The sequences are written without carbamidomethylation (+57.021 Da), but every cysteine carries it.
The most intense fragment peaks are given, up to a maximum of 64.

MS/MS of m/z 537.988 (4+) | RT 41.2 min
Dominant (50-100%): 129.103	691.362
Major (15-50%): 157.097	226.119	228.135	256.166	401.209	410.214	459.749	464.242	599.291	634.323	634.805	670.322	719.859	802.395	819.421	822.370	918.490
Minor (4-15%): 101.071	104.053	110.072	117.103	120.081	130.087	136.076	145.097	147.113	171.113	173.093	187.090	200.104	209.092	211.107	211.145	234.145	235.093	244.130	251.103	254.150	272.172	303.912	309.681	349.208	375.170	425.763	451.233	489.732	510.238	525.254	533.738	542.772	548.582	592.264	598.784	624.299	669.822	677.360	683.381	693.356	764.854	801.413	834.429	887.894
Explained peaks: Imm-M = 104.053; Imm-H = 110.072; y1-H2O = 129.103; y1-NH3 = 130.087; Imm-Y = 136.076; y1 = 147.113; b2-H2O = 226.119; b2 = 244.130; y5 2+ = 309.681; b3 = 375.170; y13 3+ = 510.238; parent-NH3 4+ = 533.738; y9 2+ = 542.772; y14 3+ = 548.582; y15 3+ = 592.264; y10 2+ = 624.299; y13 2+ = 764.854; y14 2+ = 822.370; y7 = 834.429; y15 2+ = 887.894
Leading candidate: DKMMN[+0.9840]GSHYSYSESRVEK
Confidence in the match: 98%
Chemical formula: C89H137N25O33S2
Calculated monoisotopic mass: 2147.9252 Da
Matched intensity: 29%
Backbone bonds with an ion: 9 of 17
Protein: Parkinson disease protein 7 homolog (Park7, Q99LX0)
Position in protein: 131-148
Species: Mus musculus
Residues whose order the peaks leave open: D1-K2, G6-H8, S10-Y11, S12-E13, S14-E17

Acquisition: Organism(s): Mus musculus. Sample details: genotype: wild type; health: healthy. The sample was digested using trypsin. Acquired on Q Exactive HF-X with HCD.